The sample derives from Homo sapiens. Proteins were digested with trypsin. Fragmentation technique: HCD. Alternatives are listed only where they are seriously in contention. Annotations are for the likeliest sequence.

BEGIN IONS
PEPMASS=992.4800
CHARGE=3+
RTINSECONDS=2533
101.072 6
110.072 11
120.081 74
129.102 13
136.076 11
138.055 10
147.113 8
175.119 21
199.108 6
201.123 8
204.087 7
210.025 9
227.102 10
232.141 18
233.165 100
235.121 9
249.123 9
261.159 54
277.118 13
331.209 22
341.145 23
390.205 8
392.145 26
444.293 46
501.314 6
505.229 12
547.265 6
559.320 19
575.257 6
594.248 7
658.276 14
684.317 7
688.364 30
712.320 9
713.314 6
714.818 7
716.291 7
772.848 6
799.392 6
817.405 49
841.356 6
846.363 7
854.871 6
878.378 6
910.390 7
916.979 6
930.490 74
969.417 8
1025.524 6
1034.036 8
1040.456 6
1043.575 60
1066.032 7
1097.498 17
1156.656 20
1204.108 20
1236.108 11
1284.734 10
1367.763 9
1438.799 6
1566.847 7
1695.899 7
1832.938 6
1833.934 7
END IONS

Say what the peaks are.
y_1 (175.119) | y_2 (232.141) | y_3 (331.209) | y_4 (444.293) | y_5 (559.320) | y_6 (688.364) | y_7 (817.405) | y_8 (930.490) | y_9 (1043.575) | y_10 (1156.656) | y_18^2+ (1066.032) | y_21^2+ (1236.108) | b_2 (261.159) | b_3 (390.205) | b_4 (505.229) | b_13^2+ (772.848) | b_14^2+ (846.363) | b_15^2+ (910.390) | y_7-H2O (799.392) | y_12-CH4SO (1367.763) | y_13-CH4SO (1438.799) | y_14-CH4SO (1566.847) | y_15-CH4SO (1695.899) | y_18-CH4SO^2+ (1034.036) | y_21-CH4SO^2+ (1204.108) | b_6-H2O (713.314) | a_2 (233.165) | int(PE-CO) (199.108) | int(PE) (227.102) | int(PH) (235.121) | int(FE-CO) (249.123) | int(FE) (277.118) | int(PEN) (341.145) | int(FED) (392.145) | int(PENPH) (575.257) | int(PENPHH) (712.320) | imm. Q (101.072) | imm. H (110.072) | imm. F (120.081)

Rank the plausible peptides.
IFEDPENPHHEQAM(ox)QLLLEEDIVGR - 99%